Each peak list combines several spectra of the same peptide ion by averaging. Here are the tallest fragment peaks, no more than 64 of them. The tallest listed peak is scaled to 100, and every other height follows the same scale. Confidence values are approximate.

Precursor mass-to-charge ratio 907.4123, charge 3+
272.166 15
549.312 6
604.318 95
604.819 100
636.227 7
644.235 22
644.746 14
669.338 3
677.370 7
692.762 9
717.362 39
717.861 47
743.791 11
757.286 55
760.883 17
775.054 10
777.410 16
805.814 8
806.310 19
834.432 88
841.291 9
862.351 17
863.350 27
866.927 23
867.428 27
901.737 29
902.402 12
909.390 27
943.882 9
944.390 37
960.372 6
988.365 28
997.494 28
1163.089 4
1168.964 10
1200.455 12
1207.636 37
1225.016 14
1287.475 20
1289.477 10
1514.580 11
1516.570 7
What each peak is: {"y2": 272.166, "y6": 777.410, "y7": 834.432, "y8": 997.494, "y10": 1207.636, "y10++": 604.318, "y12++": 717.362, "y13++": 760.883, "y15++": 866.927, "b8": 841.291, "b9": 988.365, "b11": 1200.455, "b12": 1287.475, "b12++": 644.235, "b13++": 692.762, "b14++": 757.286, "b15++": 805.814, "b16++": 862.351, "b17++": 943.882, "b22++": 1225.016, "a9": 960.372, "parent-NH3+++": 901.737, "y10++ isotope": 604.819, "b12++ isotope": 644.746, "y12++ isotope": 717.861, "y15++ isotope": 867.428}
Candidates, best first:
- NDN[+0.9840]SHGTNFPDSPEPIYGTQYLPR, doubtful, 35%
- NDNSHGTN[+0.9840]FPDSPEPIYGTQYLPR, doubtful, 30%
- N[+0.9840]DNSHGTNFPDSPEPIYGTQYLPR, doubtful, 20%
The peaks do not settle the modification site.
From protein: Sulfite reductase [ferredoxin], chloroplastic (SIR, O23813)

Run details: Sample species: Zea mays. The method of fragmentation was CID.